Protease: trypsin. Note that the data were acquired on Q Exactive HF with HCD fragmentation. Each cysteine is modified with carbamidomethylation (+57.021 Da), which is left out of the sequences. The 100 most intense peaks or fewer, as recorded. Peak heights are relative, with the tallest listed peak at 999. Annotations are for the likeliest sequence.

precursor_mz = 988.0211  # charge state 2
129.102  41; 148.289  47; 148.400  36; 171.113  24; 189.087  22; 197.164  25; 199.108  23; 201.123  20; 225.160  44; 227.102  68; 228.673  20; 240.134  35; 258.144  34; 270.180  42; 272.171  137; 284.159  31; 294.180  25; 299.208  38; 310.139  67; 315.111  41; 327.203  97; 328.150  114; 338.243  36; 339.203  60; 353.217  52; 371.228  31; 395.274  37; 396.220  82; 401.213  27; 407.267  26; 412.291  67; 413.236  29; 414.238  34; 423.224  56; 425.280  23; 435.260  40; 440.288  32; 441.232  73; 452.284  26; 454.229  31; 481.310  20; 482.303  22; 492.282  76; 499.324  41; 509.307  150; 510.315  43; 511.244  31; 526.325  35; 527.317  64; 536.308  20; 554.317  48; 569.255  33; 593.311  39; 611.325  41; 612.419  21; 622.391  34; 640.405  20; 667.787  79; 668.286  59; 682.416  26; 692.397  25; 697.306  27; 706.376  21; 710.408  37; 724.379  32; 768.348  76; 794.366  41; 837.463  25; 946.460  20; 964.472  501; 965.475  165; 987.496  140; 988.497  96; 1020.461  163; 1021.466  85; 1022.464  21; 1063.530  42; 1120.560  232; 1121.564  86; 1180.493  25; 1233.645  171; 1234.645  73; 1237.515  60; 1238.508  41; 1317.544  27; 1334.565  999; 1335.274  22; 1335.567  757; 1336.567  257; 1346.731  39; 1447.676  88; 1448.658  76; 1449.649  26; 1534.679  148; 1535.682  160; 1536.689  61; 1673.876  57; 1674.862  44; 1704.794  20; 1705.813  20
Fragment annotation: 129.102 y1-H2O, 189.087 b2, 284.159 b3-H2O, 310.139 internal PET-H2O, 328.150 internal PET, 353.217 internal GVPV, 396.220 internal PVAQ, 441.232 internal TIPE, 454.229 y4, 554.317 internal PETIL, 569.255 y5, 697.306 y6, 768.348 y7, 837.463 b8-H2O, 946.460 y9-H2O, 964.472 y9, 965.475 y9 13C, 1063.530 y10, 1120.560 y11, 1121.564 y11 13C, 1233.645 y12, 1234.645 y12 13C, 1346.731 y13, 1673.876 y16
Peptide candidates:
* STIPETILGVPVAQDSYGK: 99%
Molecular formula: C88H143N21O30; Precursor mass error: -1.7 ppm; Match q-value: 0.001; Neutral mass: 1974.028 Da
Looks chimeric with: GVLGLSLPGCPETYEEPR [z=2] - 270.180 b3, 272.171 y2, 327.203 b4, 401.213 y3, 440.288 b5, 527.317 b6, 640.405 b7, 794.366 y6, 1020.461 y8, 1180.493 y9, 1237.515 y10, 1334.565 y11, 1534.679 y13, 1704.794 y15